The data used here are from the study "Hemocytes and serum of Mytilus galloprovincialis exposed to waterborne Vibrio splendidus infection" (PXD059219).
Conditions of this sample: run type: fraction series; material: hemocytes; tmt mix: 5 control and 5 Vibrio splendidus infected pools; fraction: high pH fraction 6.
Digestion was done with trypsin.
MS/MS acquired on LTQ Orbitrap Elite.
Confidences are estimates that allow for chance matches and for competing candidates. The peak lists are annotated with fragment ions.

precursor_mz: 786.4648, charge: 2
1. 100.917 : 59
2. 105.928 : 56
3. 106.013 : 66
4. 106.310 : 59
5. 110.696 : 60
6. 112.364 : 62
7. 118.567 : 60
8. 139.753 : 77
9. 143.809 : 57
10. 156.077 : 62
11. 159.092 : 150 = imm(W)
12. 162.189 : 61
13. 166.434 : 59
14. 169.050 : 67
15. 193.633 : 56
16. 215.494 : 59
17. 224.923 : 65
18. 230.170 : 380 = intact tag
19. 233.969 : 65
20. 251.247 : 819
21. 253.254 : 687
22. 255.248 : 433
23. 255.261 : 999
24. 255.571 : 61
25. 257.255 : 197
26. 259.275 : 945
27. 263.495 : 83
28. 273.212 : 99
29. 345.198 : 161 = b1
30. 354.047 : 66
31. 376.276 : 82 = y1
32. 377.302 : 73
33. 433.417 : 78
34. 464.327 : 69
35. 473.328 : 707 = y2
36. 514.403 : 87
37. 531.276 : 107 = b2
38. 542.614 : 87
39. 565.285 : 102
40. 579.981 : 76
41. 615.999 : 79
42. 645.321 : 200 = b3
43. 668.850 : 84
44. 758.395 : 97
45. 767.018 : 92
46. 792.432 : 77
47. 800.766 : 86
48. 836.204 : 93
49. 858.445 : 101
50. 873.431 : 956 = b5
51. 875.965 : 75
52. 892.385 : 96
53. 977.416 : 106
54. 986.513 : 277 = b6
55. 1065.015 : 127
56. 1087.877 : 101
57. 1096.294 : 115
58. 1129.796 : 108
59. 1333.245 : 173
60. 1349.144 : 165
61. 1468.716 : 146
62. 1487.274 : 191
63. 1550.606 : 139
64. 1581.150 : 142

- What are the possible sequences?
  [TMT6plex]-DWNIDLIPK[TMT6plex] (prob. 0.99)

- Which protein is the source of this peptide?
  Rab GDP dissociation inhibitor (MGAL_10B006587, A0A8B6BG90), residues 70 to 78.

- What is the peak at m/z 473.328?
  m/z: 473.328 | Ion: y2 | Description: the last 2 residues (PK), charge 1+

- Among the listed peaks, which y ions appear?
  y1 and y2.

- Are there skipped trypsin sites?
  Zero missed sites.